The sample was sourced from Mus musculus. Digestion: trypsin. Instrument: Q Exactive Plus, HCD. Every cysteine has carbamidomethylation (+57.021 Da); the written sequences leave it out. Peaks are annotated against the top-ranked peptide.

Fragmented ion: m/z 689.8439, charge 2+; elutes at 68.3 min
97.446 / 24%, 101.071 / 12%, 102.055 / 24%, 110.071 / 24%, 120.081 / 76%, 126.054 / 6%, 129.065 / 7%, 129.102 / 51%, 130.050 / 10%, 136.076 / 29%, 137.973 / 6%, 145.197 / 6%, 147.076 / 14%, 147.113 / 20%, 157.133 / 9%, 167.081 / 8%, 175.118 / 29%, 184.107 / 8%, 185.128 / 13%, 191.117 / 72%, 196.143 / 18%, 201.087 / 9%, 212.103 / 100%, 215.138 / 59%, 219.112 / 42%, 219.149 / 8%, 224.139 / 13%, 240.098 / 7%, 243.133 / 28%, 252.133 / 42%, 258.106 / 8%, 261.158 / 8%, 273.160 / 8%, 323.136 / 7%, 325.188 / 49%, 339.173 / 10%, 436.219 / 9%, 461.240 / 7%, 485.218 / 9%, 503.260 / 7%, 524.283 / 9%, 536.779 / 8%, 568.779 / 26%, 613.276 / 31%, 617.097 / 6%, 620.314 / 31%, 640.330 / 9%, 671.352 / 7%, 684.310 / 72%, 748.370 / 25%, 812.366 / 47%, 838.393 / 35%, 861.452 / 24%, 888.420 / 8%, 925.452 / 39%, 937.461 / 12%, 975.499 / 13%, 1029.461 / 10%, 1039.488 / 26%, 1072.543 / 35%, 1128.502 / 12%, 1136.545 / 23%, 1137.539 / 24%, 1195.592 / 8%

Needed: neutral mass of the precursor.
Computed: 1377.673 Da. Method: (m/z − 1.00728) × 2.

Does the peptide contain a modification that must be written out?
Yes, it bears oxidation on M9.

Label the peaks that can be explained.
immonium Q at 101.071; immonium E at 102.055; immonium Y at 136.076; y1 at 175.118; a2 at 215.138; b2 at 243.133; int. PNL at 325.188; b4-H2O at 436.219; y3 at 485.218; int. PNLQA at 524.283; y9-CH4SO++ at 536.779; y9++ at 568.779; y4 at 613.276; y5-CH4SO at 620.314; y5 at 684.310; y6-CH4SO at 748.370; y6 at 812.366; y7-CH4SO at 861.452; y7 at 925.452; y8-CH4SO at 975.499; y8 at 1039.488; y9-CH4SO at 1072.543; y9 at 1136.545; y9 M+1 at 1137.539

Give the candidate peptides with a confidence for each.
LEPNLQAQM[Oxidation]YR
Probability: 99%

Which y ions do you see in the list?
y1, y3, y4, y5, y6, y7, y8 and y9.